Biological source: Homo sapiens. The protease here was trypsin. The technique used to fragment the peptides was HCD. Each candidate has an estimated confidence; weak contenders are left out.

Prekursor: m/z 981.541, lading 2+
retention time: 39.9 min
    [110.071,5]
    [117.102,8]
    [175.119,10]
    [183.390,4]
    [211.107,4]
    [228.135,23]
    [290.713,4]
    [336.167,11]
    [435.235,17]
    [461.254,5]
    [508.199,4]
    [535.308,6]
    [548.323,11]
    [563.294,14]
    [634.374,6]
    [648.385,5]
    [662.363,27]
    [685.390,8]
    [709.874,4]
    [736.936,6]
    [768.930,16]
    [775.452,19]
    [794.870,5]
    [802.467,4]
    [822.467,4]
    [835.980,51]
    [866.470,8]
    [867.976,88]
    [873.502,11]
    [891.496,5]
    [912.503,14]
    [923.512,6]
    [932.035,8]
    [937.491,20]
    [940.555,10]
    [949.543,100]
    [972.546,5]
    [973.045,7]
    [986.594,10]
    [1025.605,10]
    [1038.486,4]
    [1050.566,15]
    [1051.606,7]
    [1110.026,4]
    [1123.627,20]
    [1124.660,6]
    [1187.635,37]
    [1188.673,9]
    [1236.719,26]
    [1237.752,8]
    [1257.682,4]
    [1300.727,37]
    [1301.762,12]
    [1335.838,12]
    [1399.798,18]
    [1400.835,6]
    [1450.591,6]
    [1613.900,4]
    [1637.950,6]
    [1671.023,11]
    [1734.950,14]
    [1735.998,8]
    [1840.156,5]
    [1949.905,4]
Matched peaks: 175.119 is y1, 648.385 is y6, 866.470 is y8, 937.491 is y9, 1050.566 is y10, 1187.635 is y11, 1300.727 is y12, 1399.798 is y13, 768.930 is y14++, 1734.950 is y16, 867.976 is y16++, 228.135 is b2, 563.294 is b5, 662.363 is b6, 775.452 is b7, 912.503 is b8, 1025.605 is b9, 1236.719 is y12-CH4SO, 835.980 is y16-CH4SO++, 923.512 is y17-NH3++, 211.107 is b2-NH3, 949.543 is precursor-CH4SO++, 972.546 is precursor-H2O++, 973.045 is precursor-NH3++, 336.167 is int(PTH), 435.235 is int(PTHV), 548.323 is int(PTHVI), 110.071 is Imm-H
Putative IDs:
* VQPTHVIHLAAM(+15.99)VGGLFR, secure, 99%
PTMs: oxidation on M12
Formula: C89H144N26O22S
Theoretical neutral mass: 1961.0669 Da
Explained intensity: 72%
Cleavages seen: 10 of 17
Organism: Homo sapiens
Precursor neutral mass: 1961.067 Da
Residues the ladder does not order: V1-Q2, P3-T4, A11-M12, V13-F17